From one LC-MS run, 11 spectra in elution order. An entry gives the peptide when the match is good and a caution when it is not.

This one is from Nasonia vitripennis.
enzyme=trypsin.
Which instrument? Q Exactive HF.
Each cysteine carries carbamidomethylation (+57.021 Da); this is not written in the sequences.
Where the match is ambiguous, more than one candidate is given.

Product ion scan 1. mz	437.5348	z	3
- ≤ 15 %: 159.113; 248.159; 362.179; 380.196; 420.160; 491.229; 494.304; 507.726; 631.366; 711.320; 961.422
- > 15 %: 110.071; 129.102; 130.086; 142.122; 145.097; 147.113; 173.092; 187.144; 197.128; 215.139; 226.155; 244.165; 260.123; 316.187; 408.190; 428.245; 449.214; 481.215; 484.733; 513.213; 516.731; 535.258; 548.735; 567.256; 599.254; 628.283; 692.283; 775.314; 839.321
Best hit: ITASVM(ox)HM(diox)GGMK (0.50); ITASVMHM(diox)GGM(ox)K (0.20); ITASVM(ox)HMGGM(diox)K (0.20)
The doubt is over which residue is modified.
Labelled peaks (top candidate): [(110.07, "imm. H"), (129.10, "y1-18"), (130.09, "y1-17"), (147.11, "y1"), (187.14, "a2"), (197.13, "b2-18"), (215.14, "b2"), (260.12, "internal-TAS"), (420.16, "y7^2+"), (481.22, "y9-64^2+"), (513.21, "y9^2+"), (516.73, "y10-64^2+"), (548.74, "y10^2+"), (567.26, "y11-64^2+"), (599.25, "y11^2+"), (692.28, "y6"), (839.32, "y7"), (961.42, "y9-64")]

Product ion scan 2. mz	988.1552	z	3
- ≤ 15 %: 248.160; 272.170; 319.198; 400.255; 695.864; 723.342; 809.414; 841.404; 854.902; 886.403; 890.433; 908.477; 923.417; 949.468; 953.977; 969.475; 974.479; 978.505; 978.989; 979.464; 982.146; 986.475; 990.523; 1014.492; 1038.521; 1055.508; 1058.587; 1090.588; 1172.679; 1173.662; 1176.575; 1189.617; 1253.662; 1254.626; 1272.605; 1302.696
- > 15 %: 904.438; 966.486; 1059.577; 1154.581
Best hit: DGTIQAHYKPTSGSQHVVM(ox)VNYGGVATK at M+1 (0.90)
Molecular formula: C128H201N37O42S
Monoisotopic mass: 2960.4451 Da
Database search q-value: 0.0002
Labelled peaks: [(248.16, "y2"), (319.20, "y3"), (400.26, "y4-18"), (695.86, "y13^2+"), (723.34, "b7"), (809.41, "y8"), (854.90, "b16^2+"), (886.40, "b8"), (904.44, "b17^2+"), (908.48, "y9"), (953.98, "b18^2+"), (966.49, "precursor-64^3+"), (974.48, "y19^2+"), (982.15, "precursor-17^3+"), (1014.49, "b9"), (1038.52, "y20^2+"), (1055.51, "y10"), (1090.59, "y11-64"), (1154.58, "y11"), (1253.66, "y12"), (1272.61, "b24^2+")]

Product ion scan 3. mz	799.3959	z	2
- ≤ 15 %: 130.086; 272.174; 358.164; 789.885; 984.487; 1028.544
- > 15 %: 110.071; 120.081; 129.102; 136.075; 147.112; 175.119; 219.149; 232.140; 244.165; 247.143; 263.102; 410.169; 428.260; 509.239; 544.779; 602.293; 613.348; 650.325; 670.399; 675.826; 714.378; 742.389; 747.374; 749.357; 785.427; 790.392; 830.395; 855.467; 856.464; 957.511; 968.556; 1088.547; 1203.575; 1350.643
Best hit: VFFDMTADNKPVGR at M+1 (0.99)
Molecular formula: C71H109N19O21S
Monoisotopic mass: 1595.7766 Da
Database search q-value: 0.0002
Protein: Peptidyl-prolyl cis-trans isomerase (100121594, A0A7M7G6B9)
Residues: 58-71
Labelled peaks: [(120.08, "imm. F"), (175.12, "y1"), (219.15, "a2"), (232.14, "y2"), (247.14, "b2"), (263.10, "internal-FD"), (410.17, "internal-FFD"), (428.26, "y4"), (509.24, "b4"), (544.78, "y10^2+"), (602.29, "y11^2+"), (670.40, "y6"), (675.83, "y12^2+"), (749.36, "y13^2+"), (785.43, "y7"), (789.89, "precursor-18^2+"), (790.39, "precursor-18^2+ isotope"), (856.46, "y8"), (957.51, "y9"), (1088.55, "y10"), (1203.58, "y11"), (1350.64, "y12")]

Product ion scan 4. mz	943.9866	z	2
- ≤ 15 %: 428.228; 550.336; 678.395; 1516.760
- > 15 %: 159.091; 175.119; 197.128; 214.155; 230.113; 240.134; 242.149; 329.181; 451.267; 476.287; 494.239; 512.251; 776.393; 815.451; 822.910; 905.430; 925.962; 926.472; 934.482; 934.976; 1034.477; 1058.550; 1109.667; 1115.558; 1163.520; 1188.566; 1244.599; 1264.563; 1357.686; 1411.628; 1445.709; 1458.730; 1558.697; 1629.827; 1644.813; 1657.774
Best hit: QLWTLEGNEHQVYLR at M+1 (0.99)
Molecular formula: C85H128N24O25
Monoisotopic mass: 1884.9482 Da
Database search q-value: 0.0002
Protein: Fascin-like domain-containing protein (100120455, A0A7M7G902)
Residues: 50-64
Labelled peaks: [(159.09, "imm. W"), (175.12, "y1"), (214.16, "a2"), (242.15, "b2"), (428.23, "b3"), (451.27, "y3"), (494.24, "internal-EHQV"), (512.25, "b4-17"), (550.34, "y4"), (678.40, "y5"), (815.45, "y6"), (822.91, "y13^2+"), (934.48, "precursor-18^2+"), (934.98, "precursor-17^2+"), (1058.55, "y8"), (1115.56, "y9"), (1244.60, "y10"), (1357.69, "y11"), (1458.73, "y12"), (1644.81, "y13")]

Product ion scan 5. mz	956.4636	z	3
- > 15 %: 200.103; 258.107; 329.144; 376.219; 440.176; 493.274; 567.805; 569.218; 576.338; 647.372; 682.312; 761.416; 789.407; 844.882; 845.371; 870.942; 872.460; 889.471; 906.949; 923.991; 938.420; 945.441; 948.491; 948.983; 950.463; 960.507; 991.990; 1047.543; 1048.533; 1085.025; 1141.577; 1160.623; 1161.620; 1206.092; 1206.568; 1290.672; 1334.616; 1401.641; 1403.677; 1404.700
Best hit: QAEQELADAHEQLN(deam)ELSAQNASISAAK (0.90)
Molecular formula: C118H191N35O48
Monoisotopic mass: 2866.3581 Da
Error: +3.8 ppm
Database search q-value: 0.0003
Labelled peaks: [(200.10, "b2"), (258.11, "internal-EQ"), (329.14, "b3"), (376.22, "y4"), (440.18, "b4-17"), (569.22, "b5-17"), (576.34, "y6"), (647.37, "y7"), (682.31, "b6-17"), (761.42, "y8"), (845.37, "b15-18^2+"), (872.46, "y9-17"), (889.47, "y9"), (938.42, "b9-18"), (945.44, "b17-18^2+"), (950.46, "precursor-18^3+"), (960.51, "y10"), (991.99, "y19^2+"), (1047.54, "y11"), (1085.03, "y21^2+"), (1141.58, "y22^2+"), (1160.62, "y12"), (1161.62, "y12 isotope"), (1206.09, "y23^2+"), (1334.62, "y25^2+"), (1404.70, "y14")]

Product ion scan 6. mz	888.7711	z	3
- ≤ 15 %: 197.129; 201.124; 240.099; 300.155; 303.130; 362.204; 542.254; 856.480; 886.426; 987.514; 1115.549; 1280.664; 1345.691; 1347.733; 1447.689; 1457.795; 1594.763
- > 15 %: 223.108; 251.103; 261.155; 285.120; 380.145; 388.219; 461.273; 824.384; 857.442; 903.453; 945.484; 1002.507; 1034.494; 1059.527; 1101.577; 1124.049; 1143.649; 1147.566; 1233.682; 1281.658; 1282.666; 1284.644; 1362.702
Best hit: ASSGIENNPVVFYHLMPGSTAQTNK at M+2 (0.99)
Molecular formula: C116H180N32O38S
Monoisotopic mass: 2661.2857 Da
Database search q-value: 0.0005
Labelled peaks: [(197.13, "internal-PV"), (261.16, "y2"), (285.12, "b4-18"), (300.16, "internal-GIE"), (303.13, "b4"), (362.20, "y3"), (542.25, "internal-PGSTAQ"), (886.43, "y9-17"), (903.45, "y9"), (945.48, "y17^2+"), (1002.51, "y18^2+"), (1034.49, "y10"), (1059.53, "y19^2+"), (1124.05, "y20^2+"), (1147.57, "y11"), (1284.64, "y12"), (1447.69, "y13"), (1594.76, "y14")]

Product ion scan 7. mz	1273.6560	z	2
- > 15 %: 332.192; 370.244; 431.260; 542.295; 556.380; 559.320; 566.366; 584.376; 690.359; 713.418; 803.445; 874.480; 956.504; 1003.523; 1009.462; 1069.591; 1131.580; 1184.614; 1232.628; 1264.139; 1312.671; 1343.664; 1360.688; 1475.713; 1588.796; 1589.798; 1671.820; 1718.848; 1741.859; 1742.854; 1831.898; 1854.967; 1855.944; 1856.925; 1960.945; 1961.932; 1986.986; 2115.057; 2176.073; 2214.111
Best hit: KIQTIENELDQTQEALMQVNAK at M+2 (0.99)
Molecular formula: C107H182N30O39S
Monoisotopic mass: 2543.2901 Da
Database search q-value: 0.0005
Labelled peaks: [(332.19, "y3"), (370.24, "b3"), (431.26, "y4"), (542.30, "y5-17"), (556.38, "a5"), (559.32, "y5"), (566.37, "b5-18"), (584.38, "b5"), (690.36, "y6"), (713.42, "b6"), (803.45, "y7"), (874.48, "y8"), (956.50, "b8"), (1003.52, "y9"), (1069.59, "b9"), (1131.58, "y10"), (1184.61, "b10"), (1232.63, "y11"), (1264.14, "precursor-17^2+"), (1312.67, "b11"), (1343.66, "y12-17"), (1360.69, "y12"), (1475.71, "y13"), (1588.80, "y14"), (1589.80, "y14 isotope"), (1741.86, "b15"), (1742.85, "b15 isotope"), (1831.90, "y16")]

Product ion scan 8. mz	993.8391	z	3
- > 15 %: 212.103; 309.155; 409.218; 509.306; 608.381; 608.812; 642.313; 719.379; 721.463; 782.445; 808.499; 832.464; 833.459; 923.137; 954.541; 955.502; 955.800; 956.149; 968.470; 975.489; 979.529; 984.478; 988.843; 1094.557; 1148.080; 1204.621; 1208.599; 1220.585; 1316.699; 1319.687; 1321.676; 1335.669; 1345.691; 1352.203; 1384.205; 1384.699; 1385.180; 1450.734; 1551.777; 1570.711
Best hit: NPPPALKNPDM(ox)HVTELNDFIAECLVK at M+1 (0.85)
Molecular formula: C131H208N34O41S2
Monoisotopic mass: 2977.4678 Da
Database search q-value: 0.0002
Labelled peaks: [(212.10, "b2"), (309.16, "b3"), (719.38, "y6"), (832.46, "b8"), (923.14, "y24^3+"), (979.53, "y8"), (1094.56, "y9"), (1208.60, "y10"), (1321.68, "y11"), (1335.67, "y23^2+"), (1352.20, "y24-64^2+"), (1384.21, "y24^2+"), (1384.70, "y24^2+ isotope"), (1450.73, "y12"), (1551.78, "y13")]

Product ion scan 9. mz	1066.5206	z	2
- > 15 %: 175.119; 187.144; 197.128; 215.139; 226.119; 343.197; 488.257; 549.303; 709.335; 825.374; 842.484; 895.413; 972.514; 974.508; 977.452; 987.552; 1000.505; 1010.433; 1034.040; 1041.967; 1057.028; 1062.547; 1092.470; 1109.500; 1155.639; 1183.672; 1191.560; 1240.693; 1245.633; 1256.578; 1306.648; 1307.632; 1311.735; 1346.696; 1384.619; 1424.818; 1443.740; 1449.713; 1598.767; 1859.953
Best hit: ALDSSDVHMIEADVVMGTLK at M+1 (0.65)
Labelled peaks: [(549.30, "y5"), (825.37, "b8"), (1057.03, "precursor-18^2+"), (1062.55, "y10"), (1384.62, "b13"), (1443.74, "y13")]

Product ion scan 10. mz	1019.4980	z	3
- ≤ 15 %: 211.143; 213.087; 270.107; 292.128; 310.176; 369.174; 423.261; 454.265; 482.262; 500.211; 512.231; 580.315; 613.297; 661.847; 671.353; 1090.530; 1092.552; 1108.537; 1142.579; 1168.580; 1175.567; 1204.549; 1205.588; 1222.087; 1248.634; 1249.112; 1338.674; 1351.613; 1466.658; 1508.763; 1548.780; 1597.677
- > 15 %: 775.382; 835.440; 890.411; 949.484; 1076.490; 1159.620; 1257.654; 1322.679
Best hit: LPDGVMPALVHGATVMDFQWDPFNNQR at M+1 (0.90)
Molecular formula: C137H203N37O39S2
Monoisotopic mass: 3054.4480 Da
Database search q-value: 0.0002
Labelled peaks: [(211.14, "b2"), (270.11, "internal-PDG"), (369.17, "internal-PDGV"), (454.27, "a5"), (482.26, "b5"), (613.30, "b6"), (671.35, "b14-18^2+"), (775.38, "y6"), (890.41, "y7"), (1076.49, "y8"), (1204.55, "y9"), (1222.09, "y21^2+"), (1351.61, "y10"), (1466.66, "y11"), (1597.68, "y12")]

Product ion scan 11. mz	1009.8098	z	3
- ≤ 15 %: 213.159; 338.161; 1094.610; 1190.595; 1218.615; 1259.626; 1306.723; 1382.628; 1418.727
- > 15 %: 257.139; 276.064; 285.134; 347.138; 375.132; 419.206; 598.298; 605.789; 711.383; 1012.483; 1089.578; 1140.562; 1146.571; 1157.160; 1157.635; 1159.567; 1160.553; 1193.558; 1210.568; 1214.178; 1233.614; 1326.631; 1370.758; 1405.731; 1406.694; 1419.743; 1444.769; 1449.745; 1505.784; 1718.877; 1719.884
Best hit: CDVWSVGITAIELAEGDPPMSELHPM(ox)R at M+1 (0.85)
Molecular formula: C130H204N34O43S3
Monoisotopic mass: 3025.3984 Da
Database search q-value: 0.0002
Labelled peaks: [(276.06, "b2"), (347.14, "a3"), (375.13, "b3"), (419.21, "y3"), (605.79, "y10^2+"), (1140.56, "y21^2+"), (1146.57, "y10-64"), (1210.57, "y10"), (1326.63, "y24^2+"), (1382.63, "y12")]